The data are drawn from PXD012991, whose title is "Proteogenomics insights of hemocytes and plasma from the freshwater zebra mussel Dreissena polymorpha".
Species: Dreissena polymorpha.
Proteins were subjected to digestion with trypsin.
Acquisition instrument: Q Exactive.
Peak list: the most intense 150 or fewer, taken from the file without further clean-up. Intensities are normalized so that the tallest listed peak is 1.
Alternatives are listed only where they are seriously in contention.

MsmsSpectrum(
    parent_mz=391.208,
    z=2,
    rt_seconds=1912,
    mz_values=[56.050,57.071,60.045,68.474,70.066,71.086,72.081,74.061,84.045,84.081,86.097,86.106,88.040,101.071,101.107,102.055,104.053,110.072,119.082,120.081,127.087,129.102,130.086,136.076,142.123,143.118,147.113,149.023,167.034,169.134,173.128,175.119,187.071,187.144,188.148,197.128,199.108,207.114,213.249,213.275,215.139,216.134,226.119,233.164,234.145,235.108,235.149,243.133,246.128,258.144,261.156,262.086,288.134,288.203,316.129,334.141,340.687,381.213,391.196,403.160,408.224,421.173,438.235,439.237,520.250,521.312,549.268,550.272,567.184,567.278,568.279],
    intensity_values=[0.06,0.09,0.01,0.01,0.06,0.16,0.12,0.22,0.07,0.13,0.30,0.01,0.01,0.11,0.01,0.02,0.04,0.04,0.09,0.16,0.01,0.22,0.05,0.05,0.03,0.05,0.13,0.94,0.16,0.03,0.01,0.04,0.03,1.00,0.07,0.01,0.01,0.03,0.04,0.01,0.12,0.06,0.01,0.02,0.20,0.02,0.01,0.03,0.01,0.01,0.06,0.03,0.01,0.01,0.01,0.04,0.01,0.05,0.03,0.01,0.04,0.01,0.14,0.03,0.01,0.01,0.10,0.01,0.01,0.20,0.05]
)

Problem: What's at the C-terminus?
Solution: Residue: lysine (K).

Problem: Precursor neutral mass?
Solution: 780.401 Da, the result of (m/z minus 1.00728) times 2.

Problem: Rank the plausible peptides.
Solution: TLEGFSK (99%)

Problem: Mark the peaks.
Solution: 187.144 is a(2) | 86.097 is Imm-L/I | 74.061 is a(1) | 129.102 is y(1)-H2O | 234.145 is y(2) | 567.278 is y(5) | 120.081 is Imm-F | 438.235 is y(4) | 147.113 is y(1) | 84.081 is Imm-K-NH3 | 215.139 is b(2) | 549.268 is y(5)-H2O | 84.045 is Imm-E-H2O | 188.148 is a(2) 13C | 216.134 is y(2)-H2O | 568.279 is y(5) 13C | 130.086 is y(1)-NH3 | 381.213 is y(3) | 334.141 is int(EGF) | 207.114 is int(FS-CO) | 187.071 is int(EG) | 243.133 is int(LE) | 439.237 is y(4) 13C | 102.055 is Imm-E | 235.108 is int(FS) | 316.129 is int(EGF-H2O) | 421.173 is int(EGFS) | 60.045 is Imm-S | 340.687 is y(6)++ | 197.128 is b(2)-H2O | 550.272 is y(5)-H2O 13C | 235.149 is y(2) 13C | 101.107 is Imm-K

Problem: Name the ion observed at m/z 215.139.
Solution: The peak at m/z 215.139 is b(2): the first 2 residues (TL), charge 1+.

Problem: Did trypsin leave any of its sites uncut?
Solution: No, none.

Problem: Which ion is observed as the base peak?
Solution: m/z 187.144 is a(2): the first 2 residues (TL), charge 1+, minus CO.

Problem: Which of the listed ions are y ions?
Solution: y1, y2, y3, y4, y5 and y6.